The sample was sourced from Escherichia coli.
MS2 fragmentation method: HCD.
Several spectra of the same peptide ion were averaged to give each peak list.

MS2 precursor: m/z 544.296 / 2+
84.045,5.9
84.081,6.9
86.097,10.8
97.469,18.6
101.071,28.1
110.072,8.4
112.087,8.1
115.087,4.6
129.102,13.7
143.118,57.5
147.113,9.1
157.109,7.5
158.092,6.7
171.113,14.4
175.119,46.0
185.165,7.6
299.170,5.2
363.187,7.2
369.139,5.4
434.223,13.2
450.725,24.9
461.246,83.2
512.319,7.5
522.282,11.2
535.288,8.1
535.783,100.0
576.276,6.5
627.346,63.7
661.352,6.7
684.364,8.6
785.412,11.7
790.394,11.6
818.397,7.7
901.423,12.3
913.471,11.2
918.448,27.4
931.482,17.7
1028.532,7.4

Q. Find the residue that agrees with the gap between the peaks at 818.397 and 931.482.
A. The gap equals 113.085 and corresponds to leucine or isoleucine (L/I), which has a residue mass of 113.084.

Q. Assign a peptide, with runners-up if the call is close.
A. {"RLIEDGTQR": 0.99}

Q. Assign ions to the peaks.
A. 84.045: immonium E-H2O, 86.097: immonium L/I, 101.071: immonium Q, 112.087: immonium R-NH3, 157.109: y1-H2O, 158.092: y1-NH3, 175.119: y1, 461.246: y4, 512.319: b4, 535.288: parent-H2O++, 535.783: parent-NH3++, 576.276: y5, 627.346: b5, 684.364: b6, 785.412: b7, 818.397: y7, 913.471: b8, 931.482: y8

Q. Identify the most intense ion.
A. m/z 535.783 is parent-NH3++: the whole peptide after loss of ammonia.

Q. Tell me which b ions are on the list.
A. b4, b5, b6, b7 and b8.

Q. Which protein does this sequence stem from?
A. Prophage repressor CohE (cohE, P75974), residues 177 to 185.